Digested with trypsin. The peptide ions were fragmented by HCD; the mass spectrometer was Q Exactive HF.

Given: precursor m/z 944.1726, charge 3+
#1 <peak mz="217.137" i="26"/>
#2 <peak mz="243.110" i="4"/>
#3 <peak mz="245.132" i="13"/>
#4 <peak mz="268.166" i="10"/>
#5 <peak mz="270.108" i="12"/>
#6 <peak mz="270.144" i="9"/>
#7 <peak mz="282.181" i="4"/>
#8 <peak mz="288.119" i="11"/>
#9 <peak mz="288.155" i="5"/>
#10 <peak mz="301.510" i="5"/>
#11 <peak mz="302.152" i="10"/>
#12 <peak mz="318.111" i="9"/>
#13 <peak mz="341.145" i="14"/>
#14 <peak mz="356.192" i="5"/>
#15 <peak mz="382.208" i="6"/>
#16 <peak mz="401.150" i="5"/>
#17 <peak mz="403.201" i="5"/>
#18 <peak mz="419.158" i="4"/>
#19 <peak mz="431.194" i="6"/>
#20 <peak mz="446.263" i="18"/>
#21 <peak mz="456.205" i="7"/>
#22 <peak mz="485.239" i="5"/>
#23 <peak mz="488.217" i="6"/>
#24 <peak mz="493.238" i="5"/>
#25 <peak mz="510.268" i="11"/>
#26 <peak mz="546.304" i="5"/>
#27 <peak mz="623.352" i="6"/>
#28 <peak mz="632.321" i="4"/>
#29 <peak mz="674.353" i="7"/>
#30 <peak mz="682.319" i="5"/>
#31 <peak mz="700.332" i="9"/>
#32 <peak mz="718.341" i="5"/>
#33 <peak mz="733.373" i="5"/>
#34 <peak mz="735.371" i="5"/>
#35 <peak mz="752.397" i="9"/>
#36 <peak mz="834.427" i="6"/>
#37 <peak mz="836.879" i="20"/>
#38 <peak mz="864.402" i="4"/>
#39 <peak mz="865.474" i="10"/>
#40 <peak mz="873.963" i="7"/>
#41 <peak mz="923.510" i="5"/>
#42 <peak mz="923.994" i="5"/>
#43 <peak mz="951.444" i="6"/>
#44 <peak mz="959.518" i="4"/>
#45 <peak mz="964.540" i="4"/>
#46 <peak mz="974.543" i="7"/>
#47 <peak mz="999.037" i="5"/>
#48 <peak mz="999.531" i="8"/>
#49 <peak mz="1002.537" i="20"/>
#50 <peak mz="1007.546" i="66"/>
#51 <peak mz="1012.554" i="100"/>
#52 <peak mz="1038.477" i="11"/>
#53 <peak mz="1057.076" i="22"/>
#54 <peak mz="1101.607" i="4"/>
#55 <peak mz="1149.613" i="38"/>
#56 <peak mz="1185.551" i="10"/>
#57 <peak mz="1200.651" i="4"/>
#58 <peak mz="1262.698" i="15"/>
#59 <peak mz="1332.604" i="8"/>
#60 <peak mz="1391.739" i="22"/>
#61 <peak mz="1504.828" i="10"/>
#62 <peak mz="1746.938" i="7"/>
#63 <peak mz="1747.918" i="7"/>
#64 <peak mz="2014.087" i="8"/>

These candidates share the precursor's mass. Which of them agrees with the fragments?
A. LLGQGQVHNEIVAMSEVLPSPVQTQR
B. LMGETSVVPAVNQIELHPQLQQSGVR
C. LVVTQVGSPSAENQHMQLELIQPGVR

The answer is B. Matched fragment ions of the b and y series: 1 for A, 18 for B and 0 for C.

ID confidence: 0.99
Interpreted peaks: y5 (546.304), y6 +Q (674.353), y9 +PQL (1012.554), y10 +H (1149.613), y11 +L (1262.698), y12 +E (1391.739), y13 +I (1504.828), y15 +NQ (1746.938), y15^2 (873.963), y16^2 +V (923.510), y18 +PA (2014.087), y18^2 (1007.546), y19^2 +V (1057.076), y22^2 +TSV (1200.651), b2 +LM (245.132), b3 +G (302.152), b4 +E (431.194), b7 +TSV (718.341), y18-NH3^2 (999.037), b7-H2O (700.332), a2 (217.137), a4 (403.201), internal NQ (243.110), internal VPA (268.166), internal GET-H2O (270.108), internal TSV-H2O (270.144), internal GET (288.119), internal TSV (288.155), internal MGE (318.111), internal NQI (356.192), internal PAVN (382.208), internal MGET (419.158), internal NQIE (485.239), internal PAVNQ (510.268), internal PAVNQI (623.352), y18-NH3^2 13C (999.531)